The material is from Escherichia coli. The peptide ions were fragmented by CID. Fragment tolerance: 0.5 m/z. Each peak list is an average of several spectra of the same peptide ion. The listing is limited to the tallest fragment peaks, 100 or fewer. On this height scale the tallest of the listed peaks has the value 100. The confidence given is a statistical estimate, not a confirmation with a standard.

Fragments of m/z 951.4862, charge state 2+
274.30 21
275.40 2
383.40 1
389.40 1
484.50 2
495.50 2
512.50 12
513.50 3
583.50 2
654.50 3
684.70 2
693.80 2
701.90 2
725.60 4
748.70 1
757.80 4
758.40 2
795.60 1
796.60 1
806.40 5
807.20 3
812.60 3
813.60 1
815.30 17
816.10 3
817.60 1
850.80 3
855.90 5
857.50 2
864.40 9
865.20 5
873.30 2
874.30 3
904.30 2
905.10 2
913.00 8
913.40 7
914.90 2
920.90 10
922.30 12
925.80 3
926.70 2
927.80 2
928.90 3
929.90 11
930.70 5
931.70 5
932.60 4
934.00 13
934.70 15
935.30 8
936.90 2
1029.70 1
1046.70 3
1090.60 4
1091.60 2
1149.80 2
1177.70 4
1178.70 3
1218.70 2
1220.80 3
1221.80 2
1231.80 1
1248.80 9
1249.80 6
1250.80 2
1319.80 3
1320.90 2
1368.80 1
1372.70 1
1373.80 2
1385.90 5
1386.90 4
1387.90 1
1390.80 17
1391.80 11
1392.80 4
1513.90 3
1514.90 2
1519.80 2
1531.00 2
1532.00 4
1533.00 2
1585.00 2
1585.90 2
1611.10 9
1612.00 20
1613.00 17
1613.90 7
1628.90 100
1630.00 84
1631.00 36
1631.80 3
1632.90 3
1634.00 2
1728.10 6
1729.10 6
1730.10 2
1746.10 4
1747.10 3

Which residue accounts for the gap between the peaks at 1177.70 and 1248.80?
Peak-to-peak difference 71.10; matches alanine (A), residue mass 71.04.

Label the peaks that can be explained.
274.30 y(2) +VR | 654.50 y(5) +HQD | 725.60 y(6) +A | 1090.60 y(9) +FSM | 1319.80 y(11) +TQ | 1390.80 y(12) +A | 1746.10 y(15) +LIE | 383.40 b(3) +RLI | 512.50 b(4) +E | 583.50 b(5) +A | 812.60 b(7) +TQ | 1046.70 b(9) +FS | 1177.70 b(10) +M | 1248.80 b(11) +A | 1385.90 b(12) +H | 1513.90 b(13) +Q | 1628.90 b(14) +D | 815.30 b(14)++ | 495.50 b(4)-NH3 | 795.60 b(7)-NH3 | 1612.00 b(14)-NH3 | 484.50 a(4) | 1220.80 a(11) | 513.50 b(4) iso1 | 813.60 b(7) iso1 | 1091.60 y(9) iso1 | 1178.70 b(10) iso1 | 1249.80 b(11) iso1 | 1320.90 y(11) iso1 | 1386.90 b(12) iso1 | 1391.80 y(12) iso1 | 1514.90 b(13) iso1 | 1613.00 b(14)-NH3 iso1 | 1630.00 b(14) iso1 | 1747.10 y(15) iso1

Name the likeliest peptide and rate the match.
- RLIEATQFSMAHQDVR (prob. 0.99)

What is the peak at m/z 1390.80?
m/z 1390.80 is y(12): the last 12 residues (ATQFSMAHQDVR), charge 1+.

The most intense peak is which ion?
The peak at m/z 1628.90 is the ion b(14), which here means the first 14 residues (RLIEATQFSMAHQD), charge 1+.

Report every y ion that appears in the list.
y2, y5, y6, y9, y11, y12 and y15.

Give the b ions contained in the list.
b3, b4, b5, b7, b9, b10, b11, b12, b13 and b14.